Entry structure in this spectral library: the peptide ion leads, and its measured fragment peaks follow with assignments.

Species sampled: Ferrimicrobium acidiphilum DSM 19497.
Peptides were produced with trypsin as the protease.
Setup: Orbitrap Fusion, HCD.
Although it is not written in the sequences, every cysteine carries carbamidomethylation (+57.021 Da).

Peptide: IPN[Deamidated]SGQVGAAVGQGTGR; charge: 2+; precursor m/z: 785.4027
- 164.118,1
- 173.383,4
- 173.402,8
- 183.148,3 "a2"
- 211.143,6 "b2"
- 213.086,2 "int. PN[Deamidated]"
- 223.686,1
- 300.119,2 "int. PN[Deamidated]S"
- 326.171,4 "b3"
- 390.210,6 "y4"
- 413.208,2 "b4"
- 470.222,2 "b5"
- 485.198,7 "int. PN[Deamidated]SGQ"
- 487.252,3
- 518.269,3 "y5"
- 566.249,2
- 567.242,2
- 575.289,23 "y6"
- 581.273,2
- 584.269,10 "int. PN[Deamidated]SGQV"
- 598.284,11 "b6"
- 669.359,4 "a7"
- 674.357,14 "y7"
- 680.339,3 "y15++"
- 697.353,18 "b7"
- 712.326,3
- 719.859,5 "y16-H2O++"
- 720.350,6 "y16-NH3++"
- 728.365,5 "y8-NH3"
- 728.862,100 "y16++"
- 745.395,19 "y8"
- 776.399,15 "prec-H2O++"
- 776.894,17 "prec-NH3++"
- 783.361,3
- 816.434,12 "y9"
- 825.416,5 "b9"
- 873.454,72 "y10"
- 882.419,3
- 896.446,5 "b10"
- 972.524,31 "y11"
- 995.518,9 "b11"
- 1100.581,5 "y12"
- 1157.602,10 "y13"
- 1180.576,2
- 1244.635,12 "y14"
- 1246.616,4
- 1359.663,23 "y15"
- 1456.716,5 "y16"
Confidence: very high, 99%

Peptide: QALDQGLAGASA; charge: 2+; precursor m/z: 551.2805
- 129.065,6 "int. AG"
- 131.082,6
- 155.082,7
- 159.076,32 "y2-H2O"
- 172.108,5 "a2"
- 173.384,13
- 173.403,17
- 177.071,6
- 177.087,100 "y2"
- 200.103,13 "b2"
- 216.098,12 "int. GAS"
- 229.120,5 "int. LD"
- 230.114,7 "y3-H2O"
- 244.093,13 "int. DQ"
- 248.126,5 "y3"
- 287.136,28 "y4-H2O"
- 296.160,6 "b3-NH3"
- 299.172,5 "int. QGL"
- 305.147,5 "y4"
- 313.187,8 "b3"
- 340.689,5
- 342.213,6
- 354.688,5
- 357.176,10 "int. LDQ"
- 358.174,12 "y5-H2O"
- 363.694,24
- 376.183,7 "y5"
- 390.207,9
- 399.214,35
- 410.206,12 "b4-H2O"
- 411.189,6 "b4-NH3"
- 414.200,6 "int. LDQG"
- 427.722,16
- 428.218,11 "b4"
- 481.244,6
- 485.238,6
- 498.265,5
- 509.816,5
- 533.271,7
- 539.254,7 "b5-NH3"
- 556.278,6 "b5"
- 578.260,8
- 595.285,12 "b6-H2O"
- 596.272,24 "b6-NH3"
- 598.320,6
- 602.350,5
- 613.297,41 "b6"
- 669.363,6
- 680.366,5
- 691.339,5
- 698.391,6 "a7"
- 708.370,24 "b7-H2O"
- 709.359,14 "b7-NH3"
- 715.451,7
- 726.382,36 "b7"
- 743.393,5
- 779.408,13 "b8-H2O"
- 780.401,11 "b8-NH3"
- 797.411,6 "b8"
- 812.391,7
- 836.432,23 "b9-H2O"
- 854.440,35 "b9"
- 907.467,8 "b10-H2O"
- 925.478,12 "b10"
Confidence: very high, 99%